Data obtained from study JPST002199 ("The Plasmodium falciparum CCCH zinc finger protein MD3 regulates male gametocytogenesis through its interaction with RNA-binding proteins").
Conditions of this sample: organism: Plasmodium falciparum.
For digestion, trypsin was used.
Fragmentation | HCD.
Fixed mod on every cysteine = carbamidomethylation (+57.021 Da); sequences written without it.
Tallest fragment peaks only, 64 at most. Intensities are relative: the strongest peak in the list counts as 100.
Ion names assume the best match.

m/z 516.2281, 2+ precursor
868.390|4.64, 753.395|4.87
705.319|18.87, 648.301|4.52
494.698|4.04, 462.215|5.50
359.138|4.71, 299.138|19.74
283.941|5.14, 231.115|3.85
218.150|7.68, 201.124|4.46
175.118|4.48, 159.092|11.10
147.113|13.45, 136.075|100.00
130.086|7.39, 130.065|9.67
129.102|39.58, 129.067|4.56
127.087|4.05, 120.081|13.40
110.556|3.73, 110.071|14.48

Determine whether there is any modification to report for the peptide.
No modification to report.

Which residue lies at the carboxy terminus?
Lysine (K).

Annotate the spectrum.
129.102: y1-H2O, 130.086: y1-NH3, 136.075: immonium Y, 147.113: y1, 159.092: immonium W, 201.124: y2-NH3, 218.150: y2, 299.138: a2, 359.138: internal-GWD, 462.215: y4, 648.301: y5, 705.319: y6, 868.390: y7

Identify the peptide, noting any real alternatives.
YYGWDEAK
Match confidence: 99%

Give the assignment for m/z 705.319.
mz=705.319; ion=y6; description=the last 6 residues (GWDEAK), charge 1+

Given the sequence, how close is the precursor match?
Against the calculated m/z of 516.2271, the error is +2.0 ppm.